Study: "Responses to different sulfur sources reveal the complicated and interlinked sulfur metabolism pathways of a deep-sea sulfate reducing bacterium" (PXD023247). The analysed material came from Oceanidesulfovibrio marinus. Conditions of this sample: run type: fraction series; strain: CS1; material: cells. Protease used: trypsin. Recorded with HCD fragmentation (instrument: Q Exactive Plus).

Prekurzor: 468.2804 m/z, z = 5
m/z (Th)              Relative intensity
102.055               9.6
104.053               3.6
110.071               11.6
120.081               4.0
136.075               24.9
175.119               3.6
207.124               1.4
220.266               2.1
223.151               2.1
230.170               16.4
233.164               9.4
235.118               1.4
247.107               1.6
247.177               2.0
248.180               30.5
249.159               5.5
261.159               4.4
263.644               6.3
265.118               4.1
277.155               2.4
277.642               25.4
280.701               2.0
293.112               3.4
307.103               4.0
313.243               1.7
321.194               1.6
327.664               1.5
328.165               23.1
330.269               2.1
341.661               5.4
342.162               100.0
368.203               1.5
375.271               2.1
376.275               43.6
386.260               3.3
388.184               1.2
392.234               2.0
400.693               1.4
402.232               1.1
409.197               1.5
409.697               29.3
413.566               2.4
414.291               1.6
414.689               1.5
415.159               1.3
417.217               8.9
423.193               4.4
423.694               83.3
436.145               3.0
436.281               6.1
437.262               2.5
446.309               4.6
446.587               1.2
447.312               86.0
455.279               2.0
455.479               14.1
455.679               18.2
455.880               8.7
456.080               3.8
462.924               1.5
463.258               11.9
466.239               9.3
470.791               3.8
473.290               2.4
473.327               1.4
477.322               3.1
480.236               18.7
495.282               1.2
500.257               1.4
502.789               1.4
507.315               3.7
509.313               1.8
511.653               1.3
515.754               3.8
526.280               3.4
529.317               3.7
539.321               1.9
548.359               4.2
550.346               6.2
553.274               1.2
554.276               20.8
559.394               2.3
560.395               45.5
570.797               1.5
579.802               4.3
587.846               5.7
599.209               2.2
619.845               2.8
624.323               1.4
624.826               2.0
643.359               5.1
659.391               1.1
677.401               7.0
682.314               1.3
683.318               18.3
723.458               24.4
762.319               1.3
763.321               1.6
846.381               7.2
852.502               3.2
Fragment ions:
| m/z | ion |
|---|---|
| 175.119 | y1 +R |
| 502.789 | y6²⁺ |
| 619.845 | y8²⁺ +PH |
| 413.566 | y8³⁺ |
| 414.291 | b2 +(+229.16)-AL |
| 529.317 | b3 +D |
| 643.359 | b4 +N |
| 550.346 | b6²⁺ +VK(+229.16) |
| 470.791 | y6-CH4SO²⁺ |
| 587.846 | y8-CH4SO²⁺ |
| 455.479 | p-CH4SO⁵⁺ |
| 102.055 | imm(E) |
| 104.053 | imm(M) |
| 110.071 | imm(H) |
| 230.170 | cleaved tag |
| 455.679 | p-CH4SO⁵⁺ iso1 |
| 455.880 | p-CH4SO⁵⁺ iso2 |
| 456.080 | p-CH4SO⁵⁺ iso3 |
Assignment: (+229.16)-ALDNVK(+229.16)PHM(+15.99)EVK(+229.16)PR [0.90]
Modifications: a TMT 6/10/11-plex tag on the N-terminus, a TMT 6/10/11-plex tag on K6, oxidation on M9 and a TMT 6/10/11-plex tag on K12
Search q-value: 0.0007
Neutral mass: 2336.366 Da
Order not fixed by the main ion series: A1-L2, V5-K6, P7-H8, M9-P13